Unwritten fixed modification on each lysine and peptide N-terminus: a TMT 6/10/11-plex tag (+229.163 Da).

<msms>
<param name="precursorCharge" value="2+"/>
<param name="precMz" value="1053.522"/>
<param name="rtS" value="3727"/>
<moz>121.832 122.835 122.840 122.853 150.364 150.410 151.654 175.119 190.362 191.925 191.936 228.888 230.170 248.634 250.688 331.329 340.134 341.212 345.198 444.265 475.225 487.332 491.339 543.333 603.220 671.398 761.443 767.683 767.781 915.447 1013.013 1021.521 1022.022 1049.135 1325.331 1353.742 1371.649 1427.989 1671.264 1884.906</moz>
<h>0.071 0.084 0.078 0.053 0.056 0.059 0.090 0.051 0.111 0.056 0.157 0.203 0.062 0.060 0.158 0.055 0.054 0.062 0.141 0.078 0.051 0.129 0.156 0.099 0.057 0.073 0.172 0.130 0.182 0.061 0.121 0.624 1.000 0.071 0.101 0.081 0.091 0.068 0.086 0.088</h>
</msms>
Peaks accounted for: 175.119 [y1 +R] | 475.225 [y4 +NGE] | 915.447 [y8] | 345.198 [b1 +D] | 444.265 [b2 +V] | 543.333 [b3 +V] | 671.398 [b4 +Q] | 1371.649 [y13-CH4SO] | 1021.521 [precursor-CH4SO++] | 230.170 [tag ion] | 1022.022 [precursor-CH4SO++ 13C]
Top hit: DVVQGTSM[+15.9949]QPTLENGER - good
Modifications: oxidation on M8 | Calculated mass: 2105.0262 Da | Share of listed intensity explained: 45%

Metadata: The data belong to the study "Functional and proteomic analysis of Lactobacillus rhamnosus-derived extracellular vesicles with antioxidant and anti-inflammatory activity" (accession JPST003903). Taxonomy: Lacticaseibacillus rhamnosus. Recorded for this sample: strain: BS-Pro-8 (KCTC 15876BP); material: bacterial vesicles (extracellular vesicles and cell-derived vesicles, pooled); method: TMT 6-plex, nano-LC C18, Orbitrap Exploris 480; tmt channels: extracellular vesicles and cell-derived vesicles. Digested with trypsin. The method of fragmentation was HCD.